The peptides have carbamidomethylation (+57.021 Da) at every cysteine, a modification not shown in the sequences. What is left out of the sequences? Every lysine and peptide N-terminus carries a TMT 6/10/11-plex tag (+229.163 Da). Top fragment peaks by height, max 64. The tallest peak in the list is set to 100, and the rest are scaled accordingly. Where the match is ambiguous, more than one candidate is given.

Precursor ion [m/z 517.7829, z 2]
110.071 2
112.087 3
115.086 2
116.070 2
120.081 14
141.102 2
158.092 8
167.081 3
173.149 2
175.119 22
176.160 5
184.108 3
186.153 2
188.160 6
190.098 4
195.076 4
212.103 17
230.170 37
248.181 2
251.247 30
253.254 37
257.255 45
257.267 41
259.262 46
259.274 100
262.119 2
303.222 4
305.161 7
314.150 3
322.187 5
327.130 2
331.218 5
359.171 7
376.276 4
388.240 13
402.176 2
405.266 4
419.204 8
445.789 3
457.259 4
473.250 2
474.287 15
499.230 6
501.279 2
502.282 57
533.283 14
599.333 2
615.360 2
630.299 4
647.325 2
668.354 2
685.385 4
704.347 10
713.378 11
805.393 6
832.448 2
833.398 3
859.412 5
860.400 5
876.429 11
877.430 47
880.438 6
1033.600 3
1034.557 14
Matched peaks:
  175.119 y1 +R
  322.187 y2 +F
  533.283 y4 +PN
  647.325 y5 +N
  704.347 y6 +G
  331.218 b1 +T
  388.240 b2 +G
  502.282 b3 +N
  599.333 b4 +P
  713.378 b5 +N
  158.092 y1-NH3
  305.161 y2-NH3
  419.204 y3-NH3
  630.299 y5-NH3
  303.222 a1
  474.287 a3
  685.385 a5
  1034.557 prec
  359.171 internal PNF
  112.087 R-NH3 immonium
  120.081 F immonium
  230.170 tag ion
Likeliest peptide: TGNPNFR (confidence 0.99)
PTMs: only the fixed ones
Formula: C42[13C]4H72N13[15N]O13
Share of listed intensity explained: 36%
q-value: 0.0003
Order not shown by the fragments: none

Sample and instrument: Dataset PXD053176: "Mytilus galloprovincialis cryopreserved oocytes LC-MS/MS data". Sampled organism(s): Mytilus galloprovincialis. Sample details: material: oocytes; multiplexed conditions: seawater control, DMSO 1.5 M, ethylene glycol 1.5 M, each cryoprotectant with flash freezing or monitored slow freezing; fraction: 4. Cleaved with trypsin. The instrument in this experiment was LTQ Orbitrap Elite.